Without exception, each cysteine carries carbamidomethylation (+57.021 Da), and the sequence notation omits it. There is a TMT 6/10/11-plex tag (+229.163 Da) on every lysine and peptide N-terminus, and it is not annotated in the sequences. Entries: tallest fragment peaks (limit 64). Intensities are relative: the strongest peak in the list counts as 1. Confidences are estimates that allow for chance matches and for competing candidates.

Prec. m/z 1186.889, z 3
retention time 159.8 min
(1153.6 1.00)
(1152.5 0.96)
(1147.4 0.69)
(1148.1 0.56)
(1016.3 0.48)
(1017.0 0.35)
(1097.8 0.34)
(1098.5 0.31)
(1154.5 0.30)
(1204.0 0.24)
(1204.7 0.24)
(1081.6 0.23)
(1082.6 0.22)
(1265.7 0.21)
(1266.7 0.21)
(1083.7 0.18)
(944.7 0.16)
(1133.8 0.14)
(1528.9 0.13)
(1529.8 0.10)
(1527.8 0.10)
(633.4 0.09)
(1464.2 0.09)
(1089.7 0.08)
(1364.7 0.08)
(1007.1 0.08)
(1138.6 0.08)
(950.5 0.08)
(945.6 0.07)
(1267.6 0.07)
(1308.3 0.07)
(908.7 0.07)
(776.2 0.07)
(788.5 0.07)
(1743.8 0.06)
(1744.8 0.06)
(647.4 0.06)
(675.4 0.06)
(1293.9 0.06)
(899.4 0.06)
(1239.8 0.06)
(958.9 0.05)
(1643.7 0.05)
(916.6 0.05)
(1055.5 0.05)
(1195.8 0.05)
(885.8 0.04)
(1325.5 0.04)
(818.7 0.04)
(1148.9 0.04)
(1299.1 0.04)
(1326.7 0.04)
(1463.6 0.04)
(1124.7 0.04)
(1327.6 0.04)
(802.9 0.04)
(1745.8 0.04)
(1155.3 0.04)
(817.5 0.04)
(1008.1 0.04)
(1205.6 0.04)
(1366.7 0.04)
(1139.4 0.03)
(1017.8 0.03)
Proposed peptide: GMQELGVHPDQ(+0.98)ETYTDYVIPCFDSVNSAR
Chance of being right: 0.80
Next best: GMQELGVHPDQETYTDYVIPCFDSVNSAR as its M+1 isotope (0.05)
Species: Homo sapiens
Precursor neutral mass: 3557.645 Da
Peak identities (best match): 633.4 = y6 | 1055.5 = y9 | 1152.5 = y10 | 1265.7 = y11 | 1364.7 = y12 | 1527.8 = y13 | 1743.8 = y15 | 1133.8 = y19++ | 1239.8 = y21++ | 1308.3 = y22++ | 675.4 = b4 | 788.5 = b5 | 944.7 = b7 | 1081.6 = b8 | 908.7 = b14++ | 1016.3 = b16++ | 1097.8 = b17++ | 1147.4 = b18++ | 1204.0 = b19++ | 1124.7 = y19-H2O++ | 1138.6 = b18-H2O++ | 817.5 = a6 | 916.6 = a7 | 945.6 = b7 isotope | 1266.7 = y11 isotope | 1744.8 = y15 isotope

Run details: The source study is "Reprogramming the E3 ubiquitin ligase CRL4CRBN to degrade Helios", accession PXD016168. This sample is of Homo sapiens origin. The study develops small-molecule molecular glues that reprogram the CRL4-CRBN E3 ligase to degrade the Treg transcription factor Helios. Global proteomics in Jurkat cells treated with DMSO (triplicate) or 1 µM of compound ALV1 or ALV2 for 4 hours assesses degradation selectivity, with all conditions multiplexed in one TMT 11-plex pool analysed as 24 fractions. Conditions of this sample: run type: fraction series; strain: Jurkat; material: cells; health: T-cell acute lymphoblastic leukemia cell line; time: 4 hours; tmt channels: vehicle (DMSO) x3, ALV1 1 µM, ALV2 1 µM; fraction: 23. The proteins had been digested by trypsin. Peptides were fragmented with CID and the spectra were recorded on Orbitrap Fusion Lumos. Low-resolution MS/MS; allow 0.5 m/z on fragment masses.